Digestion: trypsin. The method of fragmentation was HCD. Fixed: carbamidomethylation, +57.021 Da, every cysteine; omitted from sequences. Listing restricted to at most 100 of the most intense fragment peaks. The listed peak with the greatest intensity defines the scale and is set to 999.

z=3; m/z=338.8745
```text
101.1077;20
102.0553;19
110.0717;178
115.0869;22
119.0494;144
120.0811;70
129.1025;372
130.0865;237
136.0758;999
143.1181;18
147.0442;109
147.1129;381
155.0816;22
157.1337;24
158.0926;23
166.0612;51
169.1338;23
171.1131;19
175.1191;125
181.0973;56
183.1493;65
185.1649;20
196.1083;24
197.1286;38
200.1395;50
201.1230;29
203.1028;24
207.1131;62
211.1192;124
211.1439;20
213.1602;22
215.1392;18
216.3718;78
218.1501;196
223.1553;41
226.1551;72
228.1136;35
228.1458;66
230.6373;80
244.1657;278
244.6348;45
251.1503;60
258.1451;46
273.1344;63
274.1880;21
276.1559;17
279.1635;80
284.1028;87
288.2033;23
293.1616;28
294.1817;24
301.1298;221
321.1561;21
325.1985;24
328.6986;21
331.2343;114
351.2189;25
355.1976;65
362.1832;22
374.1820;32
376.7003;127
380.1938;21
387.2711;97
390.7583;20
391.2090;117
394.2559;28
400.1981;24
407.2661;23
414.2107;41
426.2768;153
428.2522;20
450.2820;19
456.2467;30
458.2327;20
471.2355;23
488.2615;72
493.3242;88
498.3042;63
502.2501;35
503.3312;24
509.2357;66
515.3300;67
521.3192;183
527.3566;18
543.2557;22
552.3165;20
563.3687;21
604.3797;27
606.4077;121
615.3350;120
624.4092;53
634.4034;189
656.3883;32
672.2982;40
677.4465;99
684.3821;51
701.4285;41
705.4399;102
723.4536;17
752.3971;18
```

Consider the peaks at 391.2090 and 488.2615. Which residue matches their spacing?
The gap amounts to 97.0525; the matching residue is proline (P) at residue mass 97.0528.

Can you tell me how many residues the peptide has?
Residues: 9.

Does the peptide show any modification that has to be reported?
No reportable modification.

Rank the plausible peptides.
1. YARPPVLAK: 0.99

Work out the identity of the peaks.
* 101.1077 = Imm-K
* 129.1025 = y1-H2O
* 130.0865 = y1-NH3
* 136.0758 = Imm-Y
* 147.1129 = y1
* 196.1083 = b3 2+
* 200.1395 = y2-H2O
* 201.1230 = y2-NH3
* 207.1131 = a2
* 218.1501 = y2
* 244.6348 = b4 2+
* 293.1616 = b5 2+
* 294.1817 = internal PPV
* 325.1985 = internal ARP
* 331.2343 = y3
* 374.1820 = b3-NH3
* 390.7583 = y7 2+
* 391.2090 = b3
* 407.2661 = internal PPVL
* 426.2768 = y8 2+
* 450.2820 = internal RPPV
* 471.2355 = b4-NH3
* 488.2615 = b4
* 527.3566 = y5
* 624.4092 = y6
* 656.3883 = a6
* 684.3821 = b6
Likely co-fragmented peptide: VYHLEEPK (3+, m/z 338.85): y2 244.1657, b3 400.1981, y4 502.2501, y5 615.3350, y6 752.3971